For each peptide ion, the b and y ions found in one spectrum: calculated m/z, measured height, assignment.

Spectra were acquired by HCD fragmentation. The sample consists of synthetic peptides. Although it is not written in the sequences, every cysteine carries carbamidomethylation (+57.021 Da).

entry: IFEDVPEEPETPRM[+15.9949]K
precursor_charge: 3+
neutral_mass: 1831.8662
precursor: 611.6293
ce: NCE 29
peak_list:
  615.295: 100  # y10^2
  874.445: 37  # y7
  786.864: 23  # y13^2
  261.160: 21  # b2
  1229.583: 16  # y10
  664.829: 15  # y11^2
  860.398: 14  # y14^2
  722.343: 11  # y12^2
  437.726: 9  # y7^2
  547.302: 9  # y4
  1003.488: 8  # y8
  505.229: 7  # b4
  502.247: 5  # y8^2
  648.350: 5  # y5
  1132.530: 4  # y9
  390.202: 3  # b3
  566.769: 2  # y9^2
  604.298: 2  # b5
  777.392: 2  # y6
  147.113: 1  # y1

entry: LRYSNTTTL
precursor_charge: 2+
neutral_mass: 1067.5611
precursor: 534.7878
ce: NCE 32
peak_list:
  233.150: 100  # y2
  836.426: 70  # b7
  735.378: 64  # b6
  634.331: 56  # b5
  132.102: 41  # y1
  937.474: 32  # b8
  270.192: 11  # b2
  520.288: 10  # b4
  368.193: 5  # b6^2
  317.669: 3  # b5^2
  334.197: 3  # y3
  433.256: 3  # b3
  955.484: 3  # y8

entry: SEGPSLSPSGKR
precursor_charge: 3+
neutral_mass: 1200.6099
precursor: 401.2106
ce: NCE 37
peak_list:
  544.320: 100  # y5
  631.352: 77  # y6
  175.119: 39  # y1
  831.468: 36  # y8
  447.267: 34  # y4
  217.082: 32  # b2
  272.664: 24  # y5^2
  744.436: 23  # y7
  360.235: 12  # y3
  316.180: 10  # y6^2
  274.103: 5  # b3
  303.214: 3  # y2
  416.238: 3  # y8^2
  224.137: 2  # y4^2
  464.764: 2  # y9^2